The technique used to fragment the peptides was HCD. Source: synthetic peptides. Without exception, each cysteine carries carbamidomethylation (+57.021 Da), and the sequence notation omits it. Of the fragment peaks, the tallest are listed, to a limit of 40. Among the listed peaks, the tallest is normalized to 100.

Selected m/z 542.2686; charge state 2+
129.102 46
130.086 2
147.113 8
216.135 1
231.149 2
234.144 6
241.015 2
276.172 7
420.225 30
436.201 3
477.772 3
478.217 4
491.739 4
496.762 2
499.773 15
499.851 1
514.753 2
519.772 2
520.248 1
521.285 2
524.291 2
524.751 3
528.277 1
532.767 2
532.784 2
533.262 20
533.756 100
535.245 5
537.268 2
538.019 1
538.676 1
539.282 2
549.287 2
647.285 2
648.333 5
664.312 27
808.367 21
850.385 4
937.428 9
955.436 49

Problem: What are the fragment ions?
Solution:
y1: 147.11
y2: 234.14
y3: 420.23
y4: 535.25
y5: 648.33
y6: 808.37
y7: 955.44
y7^2+: 478.22
b2: 276.17
b3: 436.20
b4: 549.29
b5: 664.31
b6: 850.39
b7: 937.43
y1-H2O: 129.10
y1-NH3: 130.09
y2-H2O: 216.14
b5-NH3: 647.29
prec-H2O^2+: 533.26
prec-NH3^2+: 533.76

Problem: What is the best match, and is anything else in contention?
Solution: {"KFCIDWSK": "near certain"}

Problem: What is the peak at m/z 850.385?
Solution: m/z 850.385 is identified as b6, representing the first 6 residues (KFCIDW), charge 1+.

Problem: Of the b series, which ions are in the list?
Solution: b2, b3, b4, b5, b6 and b7.

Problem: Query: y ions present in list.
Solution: y1, y2, y3, y4, y5, y6 and y7.